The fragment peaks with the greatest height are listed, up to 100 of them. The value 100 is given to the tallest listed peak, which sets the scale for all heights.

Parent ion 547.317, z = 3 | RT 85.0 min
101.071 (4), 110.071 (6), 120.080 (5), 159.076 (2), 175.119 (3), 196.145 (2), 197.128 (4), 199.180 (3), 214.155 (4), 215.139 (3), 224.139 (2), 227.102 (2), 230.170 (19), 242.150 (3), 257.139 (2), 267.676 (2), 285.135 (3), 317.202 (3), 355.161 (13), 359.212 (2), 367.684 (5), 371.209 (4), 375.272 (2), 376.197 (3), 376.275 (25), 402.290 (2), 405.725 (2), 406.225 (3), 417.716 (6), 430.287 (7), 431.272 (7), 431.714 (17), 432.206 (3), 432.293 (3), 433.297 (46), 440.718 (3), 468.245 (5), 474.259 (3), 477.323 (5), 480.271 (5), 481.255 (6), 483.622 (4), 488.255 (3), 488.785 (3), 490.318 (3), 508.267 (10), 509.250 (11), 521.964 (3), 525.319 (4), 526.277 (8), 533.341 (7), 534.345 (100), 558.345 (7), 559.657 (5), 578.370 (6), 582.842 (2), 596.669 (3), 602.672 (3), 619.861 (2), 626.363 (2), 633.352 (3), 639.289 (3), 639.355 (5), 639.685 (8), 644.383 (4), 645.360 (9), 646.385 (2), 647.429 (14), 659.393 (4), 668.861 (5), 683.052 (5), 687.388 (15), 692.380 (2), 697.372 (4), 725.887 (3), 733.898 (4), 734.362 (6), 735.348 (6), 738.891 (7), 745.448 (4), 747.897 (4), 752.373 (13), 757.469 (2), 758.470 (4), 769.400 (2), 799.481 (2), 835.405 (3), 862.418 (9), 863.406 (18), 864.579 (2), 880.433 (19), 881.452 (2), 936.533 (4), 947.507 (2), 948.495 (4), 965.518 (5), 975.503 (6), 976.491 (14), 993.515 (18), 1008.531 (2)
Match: QLFHPEQLITGK[TMT6plex]
How sure: confident, 99%
Modifications: a TMT 6/10/11-plex tag on K12
Theoretical neutral mass: 1638.9296 Da
Interpreted peaks: 101.071 = a1, 110.071 = imm. H, 120.080 = imm. F, 159.076 = internal-TG, 197.128 = internal-IT-H2O, 214.155 = a2, 215.139 = internal-IT, 224.139 = b2-H2O, 227.102 = internal-PE, 230.170 = tag ion, 242.150 = b2, 257.139 = internal-FH-CO, 267.676 = y3++, 285.135 = internal-FH, 355.161 = internal-PEQ, 367.684 = b6-H2O++, 371.209 = b3-H2O, 376.275 = y1, 431.714 = b7-H2O++, 432.206 = b7-NH3++, 433.297 = y2, 440.718 = b7++, 468.245 = internal-PEQL, 488.255 = b8-H2O++, 508.267 = b4-H2O, 509.250 = b4-NH3, 526.277 = b4, 534.345 = y3, 626.363 = y9++, 647.429 = y4, 734.362 = b6-H2O, 735.348 = b6-NH3, 752.373 = b6, 862.418 = b7-H2O, 863.406 = b7-NH3, 880.433 = b7, 965.518 = a8, 975.503 = b8-H2O, 976.491 = b8-NH3, 993.515 = b8

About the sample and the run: Derived from Felis catus. Experimental condition: material: kidney medulla. Protease: trypsin. Source instrument: Orbitrap Fusion Lumos.